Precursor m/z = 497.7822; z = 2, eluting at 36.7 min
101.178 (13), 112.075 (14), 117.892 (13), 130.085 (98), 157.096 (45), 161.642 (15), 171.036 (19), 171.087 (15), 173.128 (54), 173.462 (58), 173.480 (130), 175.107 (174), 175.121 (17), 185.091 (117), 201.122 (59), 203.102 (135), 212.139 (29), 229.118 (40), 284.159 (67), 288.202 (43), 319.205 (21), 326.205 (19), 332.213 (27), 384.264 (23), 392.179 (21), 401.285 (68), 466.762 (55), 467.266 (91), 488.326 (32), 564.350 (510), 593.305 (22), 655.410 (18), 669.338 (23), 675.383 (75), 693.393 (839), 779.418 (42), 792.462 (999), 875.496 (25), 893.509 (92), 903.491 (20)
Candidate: TTVEYLIR (0.99)
Modifications: none
Intensity explained: 80%
Backbone bonds with an ion: 7 of 7
Taxon: Schizosaccharomyces japonicus
Measured neutral mass: 993.550 Da
Stretches of unproven order: none
Peak identities: 173.128: int(TV-CO); 175.107: a2+; 175.121: y1+; 185.091: b2-H2O+; 201.122: int(TV); 203.102: b2+; 229.118: int(VE); 284.159: b3-H2O+; 288.202: y2+; 384.264: y3-NH3+; 392.179: int(VEY); 401.285: y3+; 564.350: y4+; 675.383: y5-H2O+; 693.393: y5+; 792.462: y6+; 875.496: y7-H2O+; 893.509: y7+

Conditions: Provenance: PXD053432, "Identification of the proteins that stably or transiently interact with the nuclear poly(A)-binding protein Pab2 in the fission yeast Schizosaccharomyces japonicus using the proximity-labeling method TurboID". The sample comes from Schizosaccharomyces japonicus. Sample details: material: vegetative cells; genotype: parental strain (untagged); treatment: no bait (parental control); extract: streptavidin enrichment of biotinylated proteins. The protease used was trypsin. Fragmentation: HCD; instrument: Orbitrap Fusion.